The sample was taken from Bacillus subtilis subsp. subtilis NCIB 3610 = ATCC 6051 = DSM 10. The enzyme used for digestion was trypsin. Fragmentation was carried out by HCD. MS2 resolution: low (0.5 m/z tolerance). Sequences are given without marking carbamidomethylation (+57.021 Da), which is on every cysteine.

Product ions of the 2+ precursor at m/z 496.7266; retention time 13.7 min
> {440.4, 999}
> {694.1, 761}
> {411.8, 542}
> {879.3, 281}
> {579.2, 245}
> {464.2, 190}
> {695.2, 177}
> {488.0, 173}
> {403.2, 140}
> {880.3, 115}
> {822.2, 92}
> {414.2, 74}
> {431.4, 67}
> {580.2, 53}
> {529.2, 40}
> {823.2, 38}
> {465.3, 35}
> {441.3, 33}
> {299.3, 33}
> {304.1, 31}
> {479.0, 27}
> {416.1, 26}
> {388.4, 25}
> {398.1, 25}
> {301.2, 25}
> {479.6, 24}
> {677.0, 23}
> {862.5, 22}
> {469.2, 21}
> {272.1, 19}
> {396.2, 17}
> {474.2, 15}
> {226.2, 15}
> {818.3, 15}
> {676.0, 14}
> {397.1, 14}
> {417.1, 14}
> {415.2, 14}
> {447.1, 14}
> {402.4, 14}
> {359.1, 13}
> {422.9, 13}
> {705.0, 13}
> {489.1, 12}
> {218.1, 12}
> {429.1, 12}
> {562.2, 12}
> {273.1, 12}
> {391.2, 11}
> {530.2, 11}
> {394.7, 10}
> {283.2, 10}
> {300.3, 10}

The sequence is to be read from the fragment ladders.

The 2+ precursor ion, m/z 496.7266, has neutral mass 991.439 Da.

The y series is read from the C-terminus and starts from water plus a proton (19.018):
y2 304.1: +285.1 = perhaps E + R, or V + W (order unknown)
y3 464.2: +160.1 = C(+57.02)
y4 579.2: +115.0 = D
y5 694.1: +114.9 = D
y6 822.2: +128.1 = K/Q
y7 879.3: +57.1 = G
Remainder from the last y ion to MH+: 113.1 = L/I

The b ions, taken from the N-terminus, build up from a proton (1.007):
b(n) 299.3: +298.3 = an open gap
b(n) 414.2: +114.9 = D
b(n) 529.2: +115.0 = D
Last b ion to whole peptide (MH+, less water): 445.2 = an open gap

Partial sequence: LG(K/Q)DDC[gap 285.1]. L is written for L/I.

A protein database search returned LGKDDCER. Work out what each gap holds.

285.1: ER, 285.144 by calculation
Calculated mass 991.439 Da; observed 991.439 Da.

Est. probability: 99%
Identified fragments: 304.1 -> y2, 464.2 -> y3, 579.2 -> y4, 694.1 -> y5, 822.2 -> y6, 411.8 -> y6²⁺, 879.3 -> y7, 440.4 -> y7²⁺, 299.3 -> b3, 414.2 -> b4, 529.2 -> b5, 488.0 -> parent-H2O²⁺, 415.2 -> b4 iso1, 465.3 -> y3 iso1, 530.2 -> b5 iso1, 580.2 -> y4 iso1, 695.2 -> y5 iso1, 823.2 -> y6 iso1, 880.3 -> y7 iso1